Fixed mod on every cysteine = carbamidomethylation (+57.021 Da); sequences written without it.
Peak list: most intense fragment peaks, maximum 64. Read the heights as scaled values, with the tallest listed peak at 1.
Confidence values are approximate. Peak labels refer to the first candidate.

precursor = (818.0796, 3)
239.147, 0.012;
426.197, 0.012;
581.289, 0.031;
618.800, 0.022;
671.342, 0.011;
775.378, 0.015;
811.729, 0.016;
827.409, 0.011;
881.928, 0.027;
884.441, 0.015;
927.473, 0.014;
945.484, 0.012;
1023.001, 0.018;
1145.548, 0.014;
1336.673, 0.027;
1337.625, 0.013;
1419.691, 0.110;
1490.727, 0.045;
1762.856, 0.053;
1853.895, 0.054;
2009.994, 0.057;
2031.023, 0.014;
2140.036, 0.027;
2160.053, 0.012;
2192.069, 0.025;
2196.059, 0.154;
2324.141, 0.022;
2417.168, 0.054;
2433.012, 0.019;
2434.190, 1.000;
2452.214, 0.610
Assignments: {"671.342": "y5", "1419.691": "y12", "1490.727": "y13", "827.409": "y14++", "1853.895": "y16", "927.473": "y16++", "2009.994": "y18", "2196.059": "y20", "2324.141": "y21", "239.147": "b2-H2O", "426.197": "b4-NH3", "945.484": "b9-NH3", "1336.673": "b13-H2O", "1337.625": "b13-NH3", "2452.214": "p"}
Candidates, best first:
* QKGEGVSLYAPSHGLQEVYFDK (very likely, 90%)
PTMs: none
Calculated monoisotopic mass: 2451.2070 Da
Precursor mass error: +4.0 ppm
Share of listed intensity explained: 46%
Backbone bonds with an ion: 8 of 21
Observed mass: 2451.217 Da

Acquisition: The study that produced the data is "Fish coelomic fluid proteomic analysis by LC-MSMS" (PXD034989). The peptides result from digestion with trypsin. The measurements were made on timsTOF Pro.